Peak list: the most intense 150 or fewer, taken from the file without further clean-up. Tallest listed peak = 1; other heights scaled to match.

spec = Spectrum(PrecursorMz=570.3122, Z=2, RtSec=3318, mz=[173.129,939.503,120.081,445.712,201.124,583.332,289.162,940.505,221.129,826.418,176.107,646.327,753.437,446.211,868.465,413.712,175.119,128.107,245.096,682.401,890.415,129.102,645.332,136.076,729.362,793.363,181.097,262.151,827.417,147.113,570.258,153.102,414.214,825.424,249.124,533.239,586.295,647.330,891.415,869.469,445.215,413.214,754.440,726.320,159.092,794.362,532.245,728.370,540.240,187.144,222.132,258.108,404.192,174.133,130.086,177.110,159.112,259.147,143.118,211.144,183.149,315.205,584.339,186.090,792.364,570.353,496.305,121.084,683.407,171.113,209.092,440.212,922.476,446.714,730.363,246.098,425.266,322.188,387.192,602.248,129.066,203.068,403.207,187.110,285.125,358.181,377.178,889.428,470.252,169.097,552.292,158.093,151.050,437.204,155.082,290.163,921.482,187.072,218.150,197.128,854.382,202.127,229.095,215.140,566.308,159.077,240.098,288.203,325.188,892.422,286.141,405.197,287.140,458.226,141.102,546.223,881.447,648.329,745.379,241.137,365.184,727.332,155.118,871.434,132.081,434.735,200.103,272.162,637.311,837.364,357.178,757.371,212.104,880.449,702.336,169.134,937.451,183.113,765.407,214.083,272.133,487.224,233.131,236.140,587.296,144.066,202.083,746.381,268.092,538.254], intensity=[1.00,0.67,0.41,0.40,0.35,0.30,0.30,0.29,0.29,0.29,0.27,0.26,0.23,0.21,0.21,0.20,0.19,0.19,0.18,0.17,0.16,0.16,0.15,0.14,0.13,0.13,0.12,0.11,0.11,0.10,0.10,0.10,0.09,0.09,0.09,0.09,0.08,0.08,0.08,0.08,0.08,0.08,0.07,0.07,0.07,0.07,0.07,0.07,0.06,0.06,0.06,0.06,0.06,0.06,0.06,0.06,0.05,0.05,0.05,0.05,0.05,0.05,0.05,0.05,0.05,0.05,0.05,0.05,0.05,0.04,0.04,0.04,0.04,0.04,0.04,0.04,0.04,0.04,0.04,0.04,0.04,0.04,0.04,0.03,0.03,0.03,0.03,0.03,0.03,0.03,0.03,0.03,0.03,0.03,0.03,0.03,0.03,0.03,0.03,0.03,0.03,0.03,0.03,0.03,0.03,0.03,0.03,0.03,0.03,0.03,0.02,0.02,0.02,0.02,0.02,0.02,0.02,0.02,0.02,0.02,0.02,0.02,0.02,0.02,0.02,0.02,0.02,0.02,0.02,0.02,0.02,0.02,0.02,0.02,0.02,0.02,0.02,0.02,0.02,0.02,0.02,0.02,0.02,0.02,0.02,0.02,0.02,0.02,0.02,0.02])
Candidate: TVADAVSAHLR, almost certain, 99%
Precursor mass error: +0.3 ppm
Share of listed intensity explained: 34%
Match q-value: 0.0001
Neutral mass: 1138.610 Da
Residues whose order the peaks leave open: T1-V2
Assignments: 175.119: y1+, 288.203: y2+, 425.266: y3+, 496.305: y4+, 583.332: y5+, 682.401: y6+, 753.437: y7+, 868.465: y8+, 434.735: y8++, 939.503: y9+, 470.252: y9++, 201.124: b2+, 272.162: b3+, 387.192: b4+, 458.226: b5+, 158.093: y1-NH3+, 566.308: y5-NH3+, 922.476: y9-NH3+, 183.113: b2-H2O+, 440.212: b5-H2O+, 173.129: a2+, 258.108: int. ADA, 286.141: int. VAD, 322.188: int. AHL, 357.178: int. VADA, 174.133: a2+ isotope, 202.127: b2+ isotope, 584.339: y5+ isotope, 683.407: y6+ isotope, 754.440: y7+ isotope, 869.469: y8+ isotope, 940.505: y9+ isotope

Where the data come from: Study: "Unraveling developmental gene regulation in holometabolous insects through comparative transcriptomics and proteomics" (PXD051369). Sample organism: Bombyx mori. Conditions of this sample: material: whole animal; time: egg, freshly laid (white); stage: egg. Protease: trypsin. The instrument was Orbitrap Exploris 480, and the fragmentation method was HCD.